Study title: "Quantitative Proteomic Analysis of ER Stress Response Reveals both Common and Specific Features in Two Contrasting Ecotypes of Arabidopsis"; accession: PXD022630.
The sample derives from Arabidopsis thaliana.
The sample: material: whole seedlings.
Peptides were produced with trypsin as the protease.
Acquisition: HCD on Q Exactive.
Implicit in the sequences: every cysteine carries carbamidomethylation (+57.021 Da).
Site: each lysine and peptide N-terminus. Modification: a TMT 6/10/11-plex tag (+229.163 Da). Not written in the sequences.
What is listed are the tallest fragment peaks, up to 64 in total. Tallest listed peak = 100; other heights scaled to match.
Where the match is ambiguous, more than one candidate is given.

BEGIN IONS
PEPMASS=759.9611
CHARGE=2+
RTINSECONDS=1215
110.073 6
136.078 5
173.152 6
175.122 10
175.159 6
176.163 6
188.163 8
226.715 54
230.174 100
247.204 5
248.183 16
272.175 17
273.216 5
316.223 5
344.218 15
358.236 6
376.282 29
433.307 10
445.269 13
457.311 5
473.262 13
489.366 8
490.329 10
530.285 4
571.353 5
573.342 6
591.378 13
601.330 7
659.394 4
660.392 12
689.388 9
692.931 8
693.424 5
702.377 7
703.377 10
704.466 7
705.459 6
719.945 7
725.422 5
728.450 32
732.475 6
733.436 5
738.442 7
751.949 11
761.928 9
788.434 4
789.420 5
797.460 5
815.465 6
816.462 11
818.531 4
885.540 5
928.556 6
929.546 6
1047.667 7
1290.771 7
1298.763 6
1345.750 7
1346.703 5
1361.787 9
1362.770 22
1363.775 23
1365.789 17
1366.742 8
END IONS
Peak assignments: [(376.28, "y1 +K"), (433.31, "y2 +G"), (490.33, "y3 +G"), (591.38, "y4 +T"), (704.47, "y5 +L"), (344.22, "b1 +N"), (473.26, "b2 +E"), (530.29, "b3 +G"), (601.33, "b4 +A"), (702.38, "b5 +T"), (815.47, "b6 +L"), (928.56, "b7 +L"), (797.46, "b6-H2O"), (316.22, "a1"), (445.27, "a2"), (230.17, "cleaved tag"), (929.55, "b7 isotope")]
Sequence: NEGATLLTGGK, secure
Modified residues: only the fixed ones; Calculated mass: 1517.8819 Da; Share of listed intensity explained: 36%; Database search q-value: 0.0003; Neutral mass: 1517.908 Da